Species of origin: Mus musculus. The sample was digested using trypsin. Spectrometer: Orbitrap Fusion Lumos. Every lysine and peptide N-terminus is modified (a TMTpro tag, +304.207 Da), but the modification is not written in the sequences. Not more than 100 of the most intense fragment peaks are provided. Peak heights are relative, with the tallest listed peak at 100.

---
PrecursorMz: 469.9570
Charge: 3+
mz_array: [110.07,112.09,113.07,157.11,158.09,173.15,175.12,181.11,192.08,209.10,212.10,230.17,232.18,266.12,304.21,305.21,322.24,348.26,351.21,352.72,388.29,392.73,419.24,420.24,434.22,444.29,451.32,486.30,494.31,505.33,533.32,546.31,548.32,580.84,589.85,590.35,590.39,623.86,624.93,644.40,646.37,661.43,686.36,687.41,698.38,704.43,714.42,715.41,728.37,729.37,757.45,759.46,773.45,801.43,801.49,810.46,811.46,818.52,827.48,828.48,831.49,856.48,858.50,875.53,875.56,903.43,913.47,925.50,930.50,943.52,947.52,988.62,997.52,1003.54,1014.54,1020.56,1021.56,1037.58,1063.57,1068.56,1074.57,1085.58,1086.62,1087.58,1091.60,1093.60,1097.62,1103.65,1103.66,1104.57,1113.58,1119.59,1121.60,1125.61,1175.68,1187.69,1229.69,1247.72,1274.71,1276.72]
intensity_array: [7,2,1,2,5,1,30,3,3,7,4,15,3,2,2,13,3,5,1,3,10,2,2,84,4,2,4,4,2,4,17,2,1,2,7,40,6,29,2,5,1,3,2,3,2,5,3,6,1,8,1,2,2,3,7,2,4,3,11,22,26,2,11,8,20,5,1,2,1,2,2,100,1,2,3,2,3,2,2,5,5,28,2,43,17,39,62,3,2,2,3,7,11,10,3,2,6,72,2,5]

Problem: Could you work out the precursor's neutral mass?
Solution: Mass (neutral) 1406.849 Da, computed as (m/z − 1.00728) × 3.

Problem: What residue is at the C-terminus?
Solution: Arginine (R).

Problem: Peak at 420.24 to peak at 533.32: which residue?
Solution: Measured gap 113.08 versus residue mass 113.08: a match to leucine or isoleucine (L/I).

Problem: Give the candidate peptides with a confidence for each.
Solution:
  DIGPNKR | very high, 99%

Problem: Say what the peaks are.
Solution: 175.12 y1, 304.21 y2++, 818.52 y4, 875.53 y5, 988.62 y6, 420.24 b1, 533.32 b2, 590.35 b3, 801.43 b5, 157.11 y1-H2O, 158.09 y1-NH3, 590.39 y2-NH3, 704.43 y3-NH3, 352.72 y3-NH3++, 801.49 y4-NH3, 858.50 y5-NH3, 486.30 y6-NH3++, 505.33 a2, 773.45 a5, 644.40 PNK internal, 112.09 immonium R-NH3, 305.21 intact tag

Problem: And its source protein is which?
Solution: Heat shock-related 70 kDa protein 2 (Hspa2, P17156), residues 255 to 261; number of other genes with the same peptide: 1.

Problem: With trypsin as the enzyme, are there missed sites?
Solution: n = 1; after K6.

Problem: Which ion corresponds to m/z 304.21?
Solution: m/z: 304.21 | Ion: y2++ | Description: the last 2 residues (KR), charge 2+

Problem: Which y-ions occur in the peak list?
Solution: y1, y2, y4, y5 and y6.